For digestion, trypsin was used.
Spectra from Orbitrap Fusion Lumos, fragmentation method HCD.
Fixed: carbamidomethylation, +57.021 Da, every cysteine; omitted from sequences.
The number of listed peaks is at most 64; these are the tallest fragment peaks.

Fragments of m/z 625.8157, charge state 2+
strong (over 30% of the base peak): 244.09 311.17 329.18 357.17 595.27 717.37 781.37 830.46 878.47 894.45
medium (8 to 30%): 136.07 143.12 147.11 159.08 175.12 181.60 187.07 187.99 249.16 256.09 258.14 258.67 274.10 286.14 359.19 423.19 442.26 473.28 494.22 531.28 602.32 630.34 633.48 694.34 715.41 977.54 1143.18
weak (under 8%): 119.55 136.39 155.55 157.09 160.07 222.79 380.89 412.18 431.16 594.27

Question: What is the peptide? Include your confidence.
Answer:
1) ADGLLSVTAM[+15.9949]EK: secure

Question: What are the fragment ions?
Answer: 147.11 y1 +K, 423.19 y3 +M[+15.9949]E, 494.22 y4 +A, 595.27 y5 +T, 694.34 y6 +V, 781.37 y7 +S, 894.45 y8 +L, 187.07 b2 +AD, 244.09 b3 +G, 357.17 b4 +L, 258.14 y2-H2O, 359.19 y3-CH4SO, 531.28 y5-CH4SO, 630.34 y6-CH4SO, 717.37 y7-CH4SO, 830.46 y8-CH4SO, 159.08 a2, 329.18 a4, 286.14 internal DGL

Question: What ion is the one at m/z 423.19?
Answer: m/z 423.19, ion y3, the last 3 residues (MEK), charge 1+.

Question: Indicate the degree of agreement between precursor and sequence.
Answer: Error in ppm: -4.4 (calculated m/z 625.8185).

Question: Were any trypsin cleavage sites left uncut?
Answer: Missed cleavages: none.